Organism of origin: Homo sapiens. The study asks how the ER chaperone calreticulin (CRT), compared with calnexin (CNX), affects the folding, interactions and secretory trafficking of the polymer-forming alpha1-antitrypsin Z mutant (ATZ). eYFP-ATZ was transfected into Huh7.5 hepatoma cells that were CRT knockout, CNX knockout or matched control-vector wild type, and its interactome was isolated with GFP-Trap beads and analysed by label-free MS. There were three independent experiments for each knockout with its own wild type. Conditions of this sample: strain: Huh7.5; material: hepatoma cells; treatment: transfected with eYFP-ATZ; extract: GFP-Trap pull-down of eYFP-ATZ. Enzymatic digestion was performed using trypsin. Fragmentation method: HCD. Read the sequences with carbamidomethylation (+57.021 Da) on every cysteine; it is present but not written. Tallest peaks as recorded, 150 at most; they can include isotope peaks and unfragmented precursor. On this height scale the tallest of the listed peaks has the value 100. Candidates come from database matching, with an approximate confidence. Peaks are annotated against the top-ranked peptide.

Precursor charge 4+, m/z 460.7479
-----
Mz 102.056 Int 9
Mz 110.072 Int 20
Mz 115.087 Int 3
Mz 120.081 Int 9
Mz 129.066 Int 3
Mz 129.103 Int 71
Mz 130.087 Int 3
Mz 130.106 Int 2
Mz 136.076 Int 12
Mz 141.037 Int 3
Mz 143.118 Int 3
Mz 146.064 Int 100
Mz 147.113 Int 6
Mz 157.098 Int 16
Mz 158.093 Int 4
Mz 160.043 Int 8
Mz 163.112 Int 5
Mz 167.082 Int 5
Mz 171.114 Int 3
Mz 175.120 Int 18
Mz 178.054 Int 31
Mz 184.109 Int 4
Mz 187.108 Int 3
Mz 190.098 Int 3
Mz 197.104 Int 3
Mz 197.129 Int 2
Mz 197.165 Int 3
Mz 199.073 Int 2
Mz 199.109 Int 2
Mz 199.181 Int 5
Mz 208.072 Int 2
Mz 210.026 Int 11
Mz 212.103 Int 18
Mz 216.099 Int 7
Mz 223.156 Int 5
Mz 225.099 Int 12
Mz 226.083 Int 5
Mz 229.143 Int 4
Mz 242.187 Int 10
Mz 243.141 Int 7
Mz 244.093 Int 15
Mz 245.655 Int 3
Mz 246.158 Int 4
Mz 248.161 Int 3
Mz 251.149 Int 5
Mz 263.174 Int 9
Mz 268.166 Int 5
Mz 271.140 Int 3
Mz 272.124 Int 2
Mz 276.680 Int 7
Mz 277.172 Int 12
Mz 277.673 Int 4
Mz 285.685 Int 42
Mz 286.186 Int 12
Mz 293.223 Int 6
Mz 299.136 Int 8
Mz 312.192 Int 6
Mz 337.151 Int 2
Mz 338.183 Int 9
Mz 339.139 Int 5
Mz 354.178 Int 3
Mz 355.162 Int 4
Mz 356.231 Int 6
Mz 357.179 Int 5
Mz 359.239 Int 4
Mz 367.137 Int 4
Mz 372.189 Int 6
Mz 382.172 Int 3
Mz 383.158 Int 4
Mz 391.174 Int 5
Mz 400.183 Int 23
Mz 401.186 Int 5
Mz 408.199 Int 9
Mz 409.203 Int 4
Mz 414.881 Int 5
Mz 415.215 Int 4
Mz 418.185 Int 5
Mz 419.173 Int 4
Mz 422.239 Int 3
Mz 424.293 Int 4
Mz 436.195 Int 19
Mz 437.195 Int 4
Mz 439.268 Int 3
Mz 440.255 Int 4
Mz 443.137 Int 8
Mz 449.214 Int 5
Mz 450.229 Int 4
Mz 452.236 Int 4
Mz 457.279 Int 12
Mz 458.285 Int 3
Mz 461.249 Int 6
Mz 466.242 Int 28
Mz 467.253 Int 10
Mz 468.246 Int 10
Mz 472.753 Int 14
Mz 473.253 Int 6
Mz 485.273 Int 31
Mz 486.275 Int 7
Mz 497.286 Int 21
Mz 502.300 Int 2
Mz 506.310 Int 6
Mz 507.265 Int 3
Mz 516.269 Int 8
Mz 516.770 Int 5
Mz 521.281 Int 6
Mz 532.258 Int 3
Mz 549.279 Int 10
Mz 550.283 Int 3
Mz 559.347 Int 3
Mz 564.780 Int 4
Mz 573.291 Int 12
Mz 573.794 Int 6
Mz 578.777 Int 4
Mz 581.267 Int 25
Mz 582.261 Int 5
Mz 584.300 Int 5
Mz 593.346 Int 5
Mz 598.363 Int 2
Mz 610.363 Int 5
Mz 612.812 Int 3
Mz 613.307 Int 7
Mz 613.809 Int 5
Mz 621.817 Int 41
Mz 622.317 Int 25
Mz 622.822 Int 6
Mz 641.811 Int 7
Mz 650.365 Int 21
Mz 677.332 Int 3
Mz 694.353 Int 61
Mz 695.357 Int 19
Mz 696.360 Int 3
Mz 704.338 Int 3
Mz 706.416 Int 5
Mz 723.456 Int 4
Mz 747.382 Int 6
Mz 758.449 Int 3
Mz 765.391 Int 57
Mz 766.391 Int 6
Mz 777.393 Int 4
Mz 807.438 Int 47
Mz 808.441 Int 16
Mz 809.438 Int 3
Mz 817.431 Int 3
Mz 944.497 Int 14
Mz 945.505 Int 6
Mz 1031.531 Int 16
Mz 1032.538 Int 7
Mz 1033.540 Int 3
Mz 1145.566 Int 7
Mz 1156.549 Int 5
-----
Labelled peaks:
y1 +R: 175.12
y2 +Y: 338.18
y3 +Q: 466.24
y4 +D: 581.27
y5 +L: 694.35
y6 +I: 807.44
y7 +H: 944.50
y7^2+: 472.75
y8 +S: 1031.53
y8^2+: 516.27
y9 +N: 1145.57
y9^2+: 573.29
y10^2+ +P: 621.82
y10^3+: 414.88
b2 +LK: 242.19
b3 +N: 356.23
b4 +E: 485.27
b4^2+: 243.14
b5 +I: 598.36
y1-NH3: 158.09
y3-NH3: 449.21
y5-NH3: 677.33
y8-H2O^2+: 507.27
y9-NH3^2+: 564.78
y10-H2O^2+: 612.81
y10-NH3^2+: 613.31
b4-NH3: 468.25
a4: 457.28
int. PNS: 299.14
int. NSH: 339.14
int. KNE-H2O: 354.18
int. NEI: 357.18
int. KNE: 372.19
int. PNSH: 436.20
int. PNSHI: 549.28
imm(E): 102.06
imm(H): 110.07
imm(Y): 136.08
y10^3+ isotope: 415.22
int. PNSH isotope: 437.20
a4 isotope: 458.29
y7^2+ isotope: 473.25
b4 isotope: 486.28
y8^2+ isotope: 516.77
int. PNSHI isotope: 550.28
y9^2+ isotope: 573.79
y10-NH3^2+ isotope: 613.81
y10^2+ isotope: 622.32
y10^2+ 2nd isotope: 622.82
y5 isotope: 695.36
y5 2nd isotope: 696.36
y6 isotope: 808.44
y6 2nd isotope: 809.44
y7 isotope: 945.51
y8 isotope: 1032.54
y8 2nd isotope: 1033.54
Best hit: LKNEIPNSHILDQYR
Assignment confidence: 0.99
Formula: C81H130N24O25
Backbone bonds with an ion: 13 of 14
Species: Homo sapiens
Observed mass: 1838.962 Da
Order not shown by the fragments: L1-K2